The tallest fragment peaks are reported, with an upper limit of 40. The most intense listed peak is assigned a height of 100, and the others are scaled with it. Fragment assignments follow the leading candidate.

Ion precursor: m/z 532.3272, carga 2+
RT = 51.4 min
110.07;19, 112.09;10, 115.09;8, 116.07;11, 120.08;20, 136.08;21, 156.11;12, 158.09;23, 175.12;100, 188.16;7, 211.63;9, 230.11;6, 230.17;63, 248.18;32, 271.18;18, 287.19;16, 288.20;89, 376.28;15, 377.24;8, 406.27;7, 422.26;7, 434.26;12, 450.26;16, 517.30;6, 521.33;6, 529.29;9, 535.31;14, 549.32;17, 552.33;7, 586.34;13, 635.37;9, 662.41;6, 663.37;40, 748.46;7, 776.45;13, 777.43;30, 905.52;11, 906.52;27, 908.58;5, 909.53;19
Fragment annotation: 175.12 is y1 +R, 288.20 is y2 +L, 287.19 is b1 +(+229.16)-G, 434.26 is b2 +F, 535.31 is b3 +T, 663.37 is b4 +Q, 776.45 is b5 +L, 158.09 is y1-NH3, 271.18 is y2-NH3, 517.30 is b3-H2O, 406.27 is a2, 635.37 is a4, 748.46 is a5, 230.11 is int(TQ), 112.09 is immonium R-NH3, 120.08 is immonium F, 230.17 is whole tag
Plausible peptides:
  (+229.16)-GFTQLLR (99%)
Modified residues: a TMT 6/10/11-plex tag on the N-terminus
Explained intensity: 59%
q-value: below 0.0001
Protein: 33 kDa chaperonin (hslO, Q31QS8)
Organism: Synechococcus elongatus
Observed mass: 1062.640 Da
Residues whose order the peaks leave open: none

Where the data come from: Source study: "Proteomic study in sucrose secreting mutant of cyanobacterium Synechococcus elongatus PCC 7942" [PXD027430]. The sample comes from Synechococcus elongatus PCC 7942 = FACHB-805. Conditions of this sample: strain: PCC 7942. enzyme=trypsin. Mass spectrometer used: Q Exactive HF.